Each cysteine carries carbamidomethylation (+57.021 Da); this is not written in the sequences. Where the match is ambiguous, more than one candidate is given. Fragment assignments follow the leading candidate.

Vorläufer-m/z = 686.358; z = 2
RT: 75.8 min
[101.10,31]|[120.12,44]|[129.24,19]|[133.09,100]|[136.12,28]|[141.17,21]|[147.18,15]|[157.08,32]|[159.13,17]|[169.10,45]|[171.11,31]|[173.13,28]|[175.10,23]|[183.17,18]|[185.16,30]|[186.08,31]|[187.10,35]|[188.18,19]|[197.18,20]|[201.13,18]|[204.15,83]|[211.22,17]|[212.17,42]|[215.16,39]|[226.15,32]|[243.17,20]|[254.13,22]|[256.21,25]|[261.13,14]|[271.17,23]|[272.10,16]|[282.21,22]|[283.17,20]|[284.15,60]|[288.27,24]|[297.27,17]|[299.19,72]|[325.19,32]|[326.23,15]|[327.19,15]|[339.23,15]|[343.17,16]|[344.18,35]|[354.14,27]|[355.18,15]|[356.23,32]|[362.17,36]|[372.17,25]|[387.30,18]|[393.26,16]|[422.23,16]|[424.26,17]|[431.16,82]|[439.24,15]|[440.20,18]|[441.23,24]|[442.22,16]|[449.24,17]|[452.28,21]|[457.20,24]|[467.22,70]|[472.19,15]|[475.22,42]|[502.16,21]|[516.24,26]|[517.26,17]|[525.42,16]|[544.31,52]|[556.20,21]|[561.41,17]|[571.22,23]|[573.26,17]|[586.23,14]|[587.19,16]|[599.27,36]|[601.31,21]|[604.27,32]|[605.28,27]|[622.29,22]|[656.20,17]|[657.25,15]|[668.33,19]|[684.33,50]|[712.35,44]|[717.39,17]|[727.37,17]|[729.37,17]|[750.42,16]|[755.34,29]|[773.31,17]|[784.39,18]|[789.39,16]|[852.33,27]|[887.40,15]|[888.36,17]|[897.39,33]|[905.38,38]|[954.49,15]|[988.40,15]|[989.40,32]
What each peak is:
| m/z | ion |
|---|---|
| 133.09 | y1 +N |
| 204.15 | y2 +A |
| 362.17 | y4 +GT |
| 475.22 | y5 +L |
| 622.29 | y6 +F |
| 905.38 | y8 +PW |
| 171.11 | b2 +IG |
| 299.19 | b3 +Q |
| 467.22 | b5 +PA |
| 750.42 | b7 +PW |
| 897.39 | b8 +F |
| 186.08 | y2-H2O |
| 457.20 | y5-H2O |
| 887.40 | y8-H2O |
| 282.21 | b3-NH3 |
| 449.24 | b5-H2O |
| 271.17 | a3 |
| 439.24 | a5 |
| 120.12 | imm. F |
| 159.13 | imm. W |
Leading candidate: IGQPAPWFLGTAN
Estimated probability: 0.99
PTMs: none; Molecular formula: C65H94N16O17; Monoisotopic mass: 1370.6983 Da; Bonds covered: 8 of 12; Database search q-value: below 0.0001; Source protein: Putative virion structural protein 10 (SPN3US_0084, G5DEH7); Taxon: Salmonella phage; Neutral mass: 1370.701 Da

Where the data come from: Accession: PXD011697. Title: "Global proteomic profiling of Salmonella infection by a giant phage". The sample comes from Salmonella phage SPN3US. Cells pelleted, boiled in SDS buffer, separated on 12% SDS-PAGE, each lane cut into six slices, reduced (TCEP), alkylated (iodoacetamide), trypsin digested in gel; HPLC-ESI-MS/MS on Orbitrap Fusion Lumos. The sample: material: cells; medium: M9CA medium with glucose. Proteolytic enzyme: trypsin. MS instrument: Orbitrap Fusion Lumos. The fragment scans are low resolution (about ±0.5 m/z).